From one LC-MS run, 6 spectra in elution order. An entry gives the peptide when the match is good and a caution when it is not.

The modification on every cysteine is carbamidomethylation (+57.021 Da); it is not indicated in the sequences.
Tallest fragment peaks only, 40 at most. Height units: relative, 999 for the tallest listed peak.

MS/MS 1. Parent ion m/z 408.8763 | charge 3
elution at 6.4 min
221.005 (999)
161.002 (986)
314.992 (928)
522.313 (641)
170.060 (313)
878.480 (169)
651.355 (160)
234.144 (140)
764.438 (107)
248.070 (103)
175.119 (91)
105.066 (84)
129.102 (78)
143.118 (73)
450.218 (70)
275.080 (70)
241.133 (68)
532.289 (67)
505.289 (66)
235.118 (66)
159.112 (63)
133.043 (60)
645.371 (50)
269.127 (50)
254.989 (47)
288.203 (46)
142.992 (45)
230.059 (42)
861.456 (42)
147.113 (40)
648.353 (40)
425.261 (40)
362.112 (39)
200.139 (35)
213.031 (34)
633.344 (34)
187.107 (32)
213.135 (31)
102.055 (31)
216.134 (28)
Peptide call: VSCNLEPHLR 0.99
Marked peaks: 175.119 y1, 288.203 y2, 425.261 y3, 213.135 y3++, 522.313 y4, 651.355 y5, 764.438 y6, 878.480 y7, 187.107 b2, 505.289 y4-NH3, 633.344 y5-H2O, 861.456 y7-NH3, 159.112 a2, 362.112 internal SCN, 102.055 immonium E, 133.043 immonium C(cam)

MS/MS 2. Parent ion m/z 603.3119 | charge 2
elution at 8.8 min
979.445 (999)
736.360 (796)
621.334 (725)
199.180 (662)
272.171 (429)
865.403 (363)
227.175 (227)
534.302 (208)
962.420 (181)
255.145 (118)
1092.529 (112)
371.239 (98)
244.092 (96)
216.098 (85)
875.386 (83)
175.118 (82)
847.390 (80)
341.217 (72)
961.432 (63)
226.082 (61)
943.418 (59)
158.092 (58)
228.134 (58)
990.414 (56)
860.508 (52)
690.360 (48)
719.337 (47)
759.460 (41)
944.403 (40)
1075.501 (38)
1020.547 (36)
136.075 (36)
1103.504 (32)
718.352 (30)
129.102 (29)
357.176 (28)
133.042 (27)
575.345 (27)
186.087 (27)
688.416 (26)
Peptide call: NACTAILSVEK 0.45; else NACTAIISVEK 0.45
These differ only by I and L, which have the same mass.
Marked peaks (best match): 575.345 y5, 688.416 y6, 759.460 y7, 860.508 y8, 1020.547 y9, 186.087 b2, 129.102 y1-H2O, 158.092 a2, 133.042 immonium C(cam)

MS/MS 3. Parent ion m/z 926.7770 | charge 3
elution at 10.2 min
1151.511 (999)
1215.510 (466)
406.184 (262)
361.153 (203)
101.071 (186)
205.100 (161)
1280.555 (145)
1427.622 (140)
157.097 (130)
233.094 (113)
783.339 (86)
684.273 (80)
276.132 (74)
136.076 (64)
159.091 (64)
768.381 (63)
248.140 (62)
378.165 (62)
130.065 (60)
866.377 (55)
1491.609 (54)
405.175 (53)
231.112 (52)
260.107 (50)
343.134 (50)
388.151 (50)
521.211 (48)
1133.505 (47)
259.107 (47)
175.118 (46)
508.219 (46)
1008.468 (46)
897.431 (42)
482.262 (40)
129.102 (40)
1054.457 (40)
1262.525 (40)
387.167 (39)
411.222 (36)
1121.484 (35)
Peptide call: KETEILSGSWTEQTYQEGTQATYK 0.60
Marked peaks: 411.222 y3, 482.262 y4, 768.381 y7, 897.431 y8, 129.102 y1-H2O, 1008.468 y9-NH3, 101.071 immonium Q, 136.076 immonium Y, 159.091 immonium W

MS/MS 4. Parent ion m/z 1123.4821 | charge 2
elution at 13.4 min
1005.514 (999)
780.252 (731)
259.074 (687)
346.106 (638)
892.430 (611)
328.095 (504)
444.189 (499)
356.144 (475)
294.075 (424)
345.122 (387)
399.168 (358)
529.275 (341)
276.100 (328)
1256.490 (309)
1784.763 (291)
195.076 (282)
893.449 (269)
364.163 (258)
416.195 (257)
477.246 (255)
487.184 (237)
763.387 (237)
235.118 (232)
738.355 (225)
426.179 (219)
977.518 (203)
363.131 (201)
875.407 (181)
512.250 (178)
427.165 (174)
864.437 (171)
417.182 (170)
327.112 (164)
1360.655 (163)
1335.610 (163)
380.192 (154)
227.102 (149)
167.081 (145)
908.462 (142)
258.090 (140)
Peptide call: QM(+15.99)SVPGIFNPHEIPEEMCD 0.90
Marked peaks: 294.075 y2, 780.252 y6, 1256.490 y10, 1784.763 y15, 276.100 b2, 363.131 b3, 258.090 b2-H2O, 259.074 b2-NH3, 345.122 b3-H2O, 346.106 b3-NH3, 444.189 b4-H2O, 1335.610 b12-H2O, 356.144 internal PEE, 364.163 internal PHE, 380.192 internal HEI, 477.246 internal PHEI, 487.184 internal PEEM, 529.275 internal PGIFN

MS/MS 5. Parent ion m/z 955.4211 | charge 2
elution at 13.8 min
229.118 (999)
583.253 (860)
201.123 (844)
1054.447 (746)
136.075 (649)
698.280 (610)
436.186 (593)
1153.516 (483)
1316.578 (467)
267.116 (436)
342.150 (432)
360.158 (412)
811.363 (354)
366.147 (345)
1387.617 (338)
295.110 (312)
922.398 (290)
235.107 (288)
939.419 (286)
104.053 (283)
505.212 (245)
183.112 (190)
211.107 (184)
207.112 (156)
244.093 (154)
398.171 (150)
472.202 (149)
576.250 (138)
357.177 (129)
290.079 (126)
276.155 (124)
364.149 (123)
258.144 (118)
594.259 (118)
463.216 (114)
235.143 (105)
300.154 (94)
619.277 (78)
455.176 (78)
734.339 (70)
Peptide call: EVMYAYVDQLDFCEK 0.99
Marked peaks: 276.155 y2, 436.186 y3, 583.253 y4, 698.280 y5, 811.363 y6, 939.419 y7, 1054.447 y8, 1153.516 y9, 1316.578 y10, 1387.617 y11, 229.118 b2, 360.158 b3, 594.259 b5, 258.144 y2-H2O, 922.398 y7-NH3, 211.107 b2-H2O, 342.150 b3-H2O, 505.212 b4-H2O, 576.250 b5-H2O, 201.123 a2, 207.112 internal YA-CO, 235.107 internal YA, 244.093 internal DQ, 267.116 internal MY-CO, 290.079 internal CE, 295.110 internal MY, 357.177 internal DQL, 366.147 internal MYA, 398.171 internal YAY, 472.202 internal DQLD, 104.053 immonium M, 136.075 immonium Y

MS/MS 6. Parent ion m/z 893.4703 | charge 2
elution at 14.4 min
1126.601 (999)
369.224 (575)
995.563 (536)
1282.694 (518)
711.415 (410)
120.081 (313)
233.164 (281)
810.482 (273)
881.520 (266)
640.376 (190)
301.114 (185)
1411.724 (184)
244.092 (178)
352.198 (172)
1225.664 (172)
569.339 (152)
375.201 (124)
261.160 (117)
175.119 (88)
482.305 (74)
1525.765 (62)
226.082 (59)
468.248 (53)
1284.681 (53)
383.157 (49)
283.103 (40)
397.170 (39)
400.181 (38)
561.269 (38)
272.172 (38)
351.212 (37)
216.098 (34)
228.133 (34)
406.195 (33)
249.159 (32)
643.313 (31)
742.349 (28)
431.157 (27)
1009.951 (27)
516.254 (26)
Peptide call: FLNEGVMNAVAASLPPR 0.99
Marked peaks: 175.119 y1, 272.172 y2, 369.224 y3, 482.305 y4, 569.339 y5, 640.376 y6, 711.415 y7, 810.482 y8, 881.520 y9, 995.563 y10, 1126.601 y11, 1225.664 y12, 1282.694 y13, 1411.724 y14, 1525.765 y15, 261.160 b2, 375.201 b3, 561.269 b5, 351.212 y3-H2O, 352.198 y3-NH3, 643.313 b6-NH3, 233.164 a2, 216.098 internal NE-CO, 226.082 internal NE-H2O, 228.133 internal LN, 244.092 internal NE, 283.103 internal NEG-H2O, 301.114 internal NEG, 400.181 internal NEGV, 120.081 immonium F

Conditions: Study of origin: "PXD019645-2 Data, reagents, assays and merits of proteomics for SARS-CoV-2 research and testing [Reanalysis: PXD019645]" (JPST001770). The digest was prepared with trypsin. Instrument | Orbitrap Fusion Lumos.